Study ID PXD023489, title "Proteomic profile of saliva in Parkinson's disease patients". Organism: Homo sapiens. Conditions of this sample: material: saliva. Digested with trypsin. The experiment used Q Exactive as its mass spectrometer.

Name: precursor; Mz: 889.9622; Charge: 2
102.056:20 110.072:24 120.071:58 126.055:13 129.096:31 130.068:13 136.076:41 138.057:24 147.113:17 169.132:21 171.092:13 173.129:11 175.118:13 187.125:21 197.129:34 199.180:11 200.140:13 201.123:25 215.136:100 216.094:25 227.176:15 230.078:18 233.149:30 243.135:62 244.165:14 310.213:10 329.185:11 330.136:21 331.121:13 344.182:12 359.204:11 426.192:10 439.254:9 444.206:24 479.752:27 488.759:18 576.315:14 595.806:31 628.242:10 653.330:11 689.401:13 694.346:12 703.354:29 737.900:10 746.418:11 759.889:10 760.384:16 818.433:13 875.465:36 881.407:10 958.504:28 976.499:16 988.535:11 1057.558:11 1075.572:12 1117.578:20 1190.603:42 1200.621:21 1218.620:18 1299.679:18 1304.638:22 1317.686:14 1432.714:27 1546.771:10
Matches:
#1 LEPVLHEGLETVDNTL, probability 0.99
Mods: none
Calculated monoisotopic mass: 1777.9098 Da
Intensity explained: 42%
Bonds covered: 11 of 15
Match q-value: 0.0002
Precursor neutral mass: 1777.910 Da
Ion assignments:
233.149 → y2
243.135 → b2
439.254 → b4
689.401 → b6
818.433 → b7
875.465 → b8
988.535 → b9
1117.578 → b10
1218.620 → b11
1317.686 → b12
1432.714 → b13
1546.771 → b14
329.185 → y3-H2O
444.206 → y4-H2O
759.889 → y14-H2O++
760.384 → y14-NH3++
1200.621 → b11-H2O
1299.679 → b12-H2O
215.136 → a2
310.213 → int PVL
331.121 → int DNT
344.182 → int LET
576.315 → int PVLHE
102.056 → E immonium
110.072 → H immonium